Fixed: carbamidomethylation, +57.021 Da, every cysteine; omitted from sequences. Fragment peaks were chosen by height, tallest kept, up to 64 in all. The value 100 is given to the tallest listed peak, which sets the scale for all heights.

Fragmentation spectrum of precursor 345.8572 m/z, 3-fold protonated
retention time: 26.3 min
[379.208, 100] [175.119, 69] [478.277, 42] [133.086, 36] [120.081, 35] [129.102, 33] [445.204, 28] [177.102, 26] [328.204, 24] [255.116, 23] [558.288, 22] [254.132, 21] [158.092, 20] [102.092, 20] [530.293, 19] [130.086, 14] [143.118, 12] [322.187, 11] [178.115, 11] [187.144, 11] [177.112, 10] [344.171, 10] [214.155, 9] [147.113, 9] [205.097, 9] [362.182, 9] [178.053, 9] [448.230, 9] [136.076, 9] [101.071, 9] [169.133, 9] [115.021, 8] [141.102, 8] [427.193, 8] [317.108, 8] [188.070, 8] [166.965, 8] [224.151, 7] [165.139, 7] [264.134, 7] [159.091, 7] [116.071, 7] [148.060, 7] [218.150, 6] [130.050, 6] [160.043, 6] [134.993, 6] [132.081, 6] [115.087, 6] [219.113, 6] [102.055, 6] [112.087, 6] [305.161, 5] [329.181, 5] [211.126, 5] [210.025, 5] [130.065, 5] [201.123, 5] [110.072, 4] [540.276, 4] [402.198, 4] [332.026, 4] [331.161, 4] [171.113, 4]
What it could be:
1) KSDGGIVGFR: near certain
Modified residues: none; Calculated monoisotopic mass: 1034.5509 Da; Precursor mass error: -1.1 ppm; Explained intensity: 51%; Bond coverage: 6 of 9; Precursor neutral mass: 1034.550 Da; Residues whose order the peaks leave open: K1-D3
Fragment ions: 112.087 is immonium R-NH3, 120.081 is immonium F, 143.118 is GI-CO internal, 158.092 is y1-NH3, 171.113 is GI internal, 175.119 is y1, 177.102 is GF-CO internal, 205.097 is GF internal, 305.161 is y2-NH3, 317.108 is SDGG internal, 322.187 is y2, 329.181 is b7(2+), 331.161 is b3, 362.182 is y3-NH3, 379.208 is y3, 427.193 is b5-H2O, 445.204 is b5, 478.277 is y4, 530.293 is a6, 540.276 is b6-H2O, 558.288 is b6

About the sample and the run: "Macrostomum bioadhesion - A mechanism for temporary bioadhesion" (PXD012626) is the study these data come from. organism=Macrostomum lignano. The digesting enzyme was trypsin. Data were collected with HCD fragmentation on Q Exactive.